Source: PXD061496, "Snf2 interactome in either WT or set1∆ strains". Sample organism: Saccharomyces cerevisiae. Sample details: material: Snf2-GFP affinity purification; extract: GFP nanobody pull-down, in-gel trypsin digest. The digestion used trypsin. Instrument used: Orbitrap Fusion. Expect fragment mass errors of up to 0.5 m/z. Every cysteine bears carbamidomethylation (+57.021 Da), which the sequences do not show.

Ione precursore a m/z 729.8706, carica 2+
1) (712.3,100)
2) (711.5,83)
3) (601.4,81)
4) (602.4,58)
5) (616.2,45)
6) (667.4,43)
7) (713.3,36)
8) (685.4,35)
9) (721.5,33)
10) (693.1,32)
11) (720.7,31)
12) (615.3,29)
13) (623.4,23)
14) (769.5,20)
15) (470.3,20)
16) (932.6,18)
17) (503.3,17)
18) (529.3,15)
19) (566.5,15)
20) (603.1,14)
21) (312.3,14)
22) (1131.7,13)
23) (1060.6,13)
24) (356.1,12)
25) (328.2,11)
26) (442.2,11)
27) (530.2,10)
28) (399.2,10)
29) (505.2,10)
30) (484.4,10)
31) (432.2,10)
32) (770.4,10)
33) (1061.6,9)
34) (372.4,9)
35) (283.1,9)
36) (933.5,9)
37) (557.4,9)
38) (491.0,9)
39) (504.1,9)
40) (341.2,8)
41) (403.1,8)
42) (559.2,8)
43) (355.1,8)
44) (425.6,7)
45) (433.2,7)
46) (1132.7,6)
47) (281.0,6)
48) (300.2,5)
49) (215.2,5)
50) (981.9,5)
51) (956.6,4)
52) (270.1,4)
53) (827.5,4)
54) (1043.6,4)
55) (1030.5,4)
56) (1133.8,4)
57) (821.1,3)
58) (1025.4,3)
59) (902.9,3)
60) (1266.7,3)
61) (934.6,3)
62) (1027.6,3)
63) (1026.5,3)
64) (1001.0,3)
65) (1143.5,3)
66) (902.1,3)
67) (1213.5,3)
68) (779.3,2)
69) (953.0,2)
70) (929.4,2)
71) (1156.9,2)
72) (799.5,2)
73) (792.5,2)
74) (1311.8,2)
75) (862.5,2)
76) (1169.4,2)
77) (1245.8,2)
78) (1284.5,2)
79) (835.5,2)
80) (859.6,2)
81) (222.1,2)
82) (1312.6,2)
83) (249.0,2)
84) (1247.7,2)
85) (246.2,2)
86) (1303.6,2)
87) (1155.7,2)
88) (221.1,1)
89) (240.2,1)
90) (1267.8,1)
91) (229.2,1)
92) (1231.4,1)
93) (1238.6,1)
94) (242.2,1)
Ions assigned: {"b2": 215.2, "a3": 300.2, "b3": 328.2, "b4": 399.2, "y3": 432.2, "y4": 503.3, "y9-18(2+)": 557.4, "y9(2+)": 566.5, "p-18(2+)": 720.7, "y6": 769.5, "y6 13C": 770.4, "a7": 799.5, "b7": 827.5, "y7": 932.6, "y7 13C": 933.5, "b8": 956.6, "b9": 1027.6, "y8-17": 1043.6, "y8": 1060.6, "y8 13C": 1061.6, "y9": 1131.7, "y9 13C": 1132.7, "b10": 1155.7, "b11-18": 1266.7, "b11-18 13C": 1267.8}
Rank 1: DVLAQYHEAKER (firm, 98%)
Modified residues: none
Chemical formula: C63H99N19O21
Calculated monoisotopic mass: 1457.7263 Da
Precursor mass error: +0.2 ppm
Bonds covered: 9 of 11
Organism: Saccharomyces cerevisiae
Observed mass: 1457.727 Da
Order not shown by the fragments: D1-V2, E11-R12